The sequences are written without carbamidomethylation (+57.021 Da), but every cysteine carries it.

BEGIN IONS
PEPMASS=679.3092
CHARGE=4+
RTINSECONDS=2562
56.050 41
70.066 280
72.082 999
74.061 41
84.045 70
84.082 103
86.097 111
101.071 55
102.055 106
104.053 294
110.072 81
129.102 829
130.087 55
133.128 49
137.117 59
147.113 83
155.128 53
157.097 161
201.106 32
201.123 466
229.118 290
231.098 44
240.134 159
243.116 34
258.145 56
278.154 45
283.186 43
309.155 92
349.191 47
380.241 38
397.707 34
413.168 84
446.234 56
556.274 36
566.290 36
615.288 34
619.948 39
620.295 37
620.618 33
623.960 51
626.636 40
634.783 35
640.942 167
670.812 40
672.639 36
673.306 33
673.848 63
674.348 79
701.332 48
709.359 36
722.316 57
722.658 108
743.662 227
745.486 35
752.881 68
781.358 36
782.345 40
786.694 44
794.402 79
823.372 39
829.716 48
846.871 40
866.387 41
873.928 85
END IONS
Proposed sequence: VEEKPPNPMEGM[Oxidation]TEEQKEHEAMK
Chance of being right: 90%
Competing matches: none
Modified residues: oxidation on M12; Formula: C112H180N30O42S3; Calculated monoisotopic mass: 2713.2034 Da; Error: +1.6 ppm; Explained intensity: 72%; Backbone bonds with an ion: 10 of 22; Taxon: Homo sapiens; Order not shown by the fragments: V1-E2, E3-K4, P5-N7, G11-E18, H19-E20
Matched peaks: 70.066 -> P immonium; 72.082 -> V immonium; 74.061 -> y(1)++; 84.045 -> E-H2O immonium; 84.082 -> K-NH3 immonium; 101.071 -> Q immonium; 102.055 -> E immonium; 104.053 -> M immonium; 110.072 -> H immonium; 129.102 -> y(1)-H2O; 130.087 -> y(1)-NH3; 147.113 -> y(1); 201.123 -> a(2); 229.118 -> b(2); 231.098 -> TE internal; 240.134 -> EK-H2O internal; 258.145 -> EK internal; 278.154 -> y(2); 309.155 -> PPN internal; 349.191 -> y(3); 397.707 -> b(7)++; 446.234 -> b(8)++; 566.290 -> b(5)-NH3; 615.288 -> y(5); 640.942 -> y(16)+++; 743.662 -> y(19)+++; 782.345 -> y(13)++; 794.402 -> b(7); 846.871 -> y(14)++

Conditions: Sample species: Homo sapiens. Conditions of this sample: strain: U2OS; material: cells; extract: cytosolic fraction; method: SILAC labelling, Q Exactive. Enzyme: trypsin. Fragmentation used: HCD.